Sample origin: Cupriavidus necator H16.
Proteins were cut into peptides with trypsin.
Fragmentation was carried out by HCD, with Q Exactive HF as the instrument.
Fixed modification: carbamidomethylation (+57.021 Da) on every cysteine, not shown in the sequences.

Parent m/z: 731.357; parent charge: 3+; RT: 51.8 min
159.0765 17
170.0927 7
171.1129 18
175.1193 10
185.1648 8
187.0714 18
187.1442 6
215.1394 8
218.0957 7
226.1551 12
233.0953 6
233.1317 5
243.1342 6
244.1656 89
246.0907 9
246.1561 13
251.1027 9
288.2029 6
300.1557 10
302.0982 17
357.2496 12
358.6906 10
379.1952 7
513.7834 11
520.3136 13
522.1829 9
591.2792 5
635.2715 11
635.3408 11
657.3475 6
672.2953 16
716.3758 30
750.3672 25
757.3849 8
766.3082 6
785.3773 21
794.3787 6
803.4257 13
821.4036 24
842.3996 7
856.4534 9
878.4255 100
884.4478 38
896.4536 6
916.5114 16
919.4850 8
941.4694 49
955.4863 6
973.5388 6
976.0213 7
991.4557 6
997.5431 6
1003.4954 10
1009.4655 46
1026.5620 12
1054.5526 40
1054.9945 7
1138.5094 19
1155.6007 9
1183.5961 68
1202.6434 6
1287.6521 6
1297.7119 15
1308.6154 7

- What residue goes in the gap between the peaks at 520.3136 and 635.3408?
  The gap is 115.0272, which matches aspartate (D), residue mass 115.0269.

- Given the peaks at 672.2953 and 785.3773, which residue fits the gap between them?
  The interval measures 113.0820 and matches leucine or isoleucine (L/I), residue mass 113.0841.

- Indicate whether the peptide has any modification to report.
  No, none to report.

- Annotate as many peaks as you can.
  {"a2": 159.0765, "int GL": 171.1129, "b2": 187.0714, "int LE-CO": 215.1394, "y2-H2O": 226.1551, "int LE": 243.1342, "y2": 244.1656, "int GLE": 300.1557, "b3": 302.0982, "y3": 357.2496, "y4": 520.3136, "y5": 635.3408, "b6": 672.2953, "y6": 750.3672, "a7": 757.3849, "b7": 785.3773, "y7": 821.4036, "a8": 856.4534, "y8": 878.4255, "b8": 884.4478, "y16²⁺": 896.4536, "b9": 941.4694, "y9-H2O": 991.4557, "y18²⁺": 1003.4954, "y9": 1009.4655, "a10": 1026.5620, "b10": 1054.5526, "y10": 1138.5094, "a11": 1155.6007, "b11": 1183.5961, "y12": 1308.6154}

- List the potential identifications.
  1) GEDVDRIVGLEMGADDYLPK (confidence 0.99)

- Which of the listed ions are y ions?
  y2, y3, y4, y5, y6, y7, y8, y9, y10, y12, y16 and y18.

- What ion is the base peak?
  m/z 878.4255 represents y8, namely the last 8 residues (GADDYLPK), charge 1+.